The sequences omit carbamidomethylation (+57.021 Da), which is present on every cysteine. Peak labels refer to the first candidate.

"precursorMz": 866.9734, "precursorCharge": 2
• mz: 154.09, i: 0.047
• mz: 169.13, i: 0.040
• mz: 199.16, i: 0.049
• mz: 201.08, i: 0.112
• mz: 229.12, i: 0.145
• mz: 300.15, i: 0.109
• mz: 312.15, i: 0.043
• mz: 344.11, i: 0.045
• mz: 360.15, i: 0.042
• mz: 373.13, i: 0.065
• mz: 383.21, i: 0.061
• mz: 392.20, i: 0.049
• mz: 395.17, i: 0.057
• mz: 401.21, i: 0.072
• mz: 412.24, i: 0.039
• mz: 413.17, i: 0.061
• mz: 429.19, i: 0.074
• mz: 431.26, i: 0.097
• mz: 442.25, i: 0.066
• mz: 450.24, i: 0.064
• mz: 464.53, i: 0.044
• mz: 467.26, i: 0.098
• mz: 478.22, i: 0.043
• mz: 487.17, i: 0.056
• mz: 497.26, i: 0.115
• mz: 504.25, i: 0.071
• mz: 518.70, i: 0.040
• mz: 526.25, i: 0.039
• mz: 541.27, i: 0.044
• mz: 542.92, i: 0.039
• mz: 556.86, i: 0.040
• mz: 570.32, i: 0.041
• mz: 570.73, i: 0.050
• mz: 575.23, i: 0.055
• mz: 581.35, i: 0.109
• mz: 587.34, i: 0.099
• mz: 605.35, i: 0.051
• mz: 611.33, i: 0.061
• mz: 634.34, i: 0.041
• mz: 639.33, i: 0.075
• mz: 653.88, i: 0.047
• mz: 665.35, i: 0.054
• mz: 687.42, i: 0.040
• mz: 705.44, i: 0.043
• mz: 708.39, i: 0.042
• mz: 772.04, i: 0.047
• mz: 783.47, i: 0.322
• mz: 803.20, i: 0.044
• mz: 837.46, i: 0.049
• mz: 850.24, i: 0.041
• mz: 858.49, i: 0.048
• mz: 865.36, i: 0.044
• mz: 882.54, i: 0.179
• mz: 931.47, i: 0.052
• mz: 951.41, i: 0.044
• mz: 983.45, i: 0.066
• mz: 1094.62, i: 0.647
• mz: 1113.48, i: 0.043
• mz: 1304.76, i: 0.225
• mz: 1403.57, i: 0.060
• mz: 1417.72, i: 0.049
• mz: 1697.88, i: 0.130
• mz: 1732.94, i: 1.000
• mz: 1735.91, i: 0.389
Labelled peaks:
  431.26 y4
  587.34 y6 +GV
  783.47 y8 +PV
  882.54 y9 +V
  1094.62 y11 +PD
  1304.76 y13 +PL
  229.12 b2 +LD
  300.15 b3 +A
  429.19 b4 +E
  526.25 b5 +P
  639.33 b6 +L
  570.32 y6-NH3
  708.39 y14-H2O++
  1732.94 prec
  312.15 int(PDV)
  467.26 int(PVGVN)
ID: LDAEPLPDVPVGVNIGK
Estimated confidence: secure
Molecular formula: C78H129N19O25
Calculated mass: 1731.9407 Da
Error: -4.9 ppm
Share of listed intensity explained: 52%
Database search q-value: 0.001
Protein's organism: Halobacterium salinarum
Precursor neutral mass: 1731.932 Da
Residues whose order the peaks leave open: L1-D2, P7-D8, P10-V11, G12-V13, N14-K17

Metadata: The sample under study is from Halobacterium salinarum NRC-1. The study tests whether acclimation of Halobacterium salinarum to Early Earth and Mars analogue brines changes cell envelope composition and affects how well envelope proteins survive UV irradiation in brine. Cell envelope extracts from control and brine-acclimated cultures were incubated in a chaotropic brine (E2), with or without UV exposure, and their proteins were profiled by LC-MS/MS. Experimental condition: strain: NRC-1; material: cell envelope extract; extract: cell envelope proteins, tryptic digest. Peptides were generated by digestion with trypsin. Source instrument: maXis.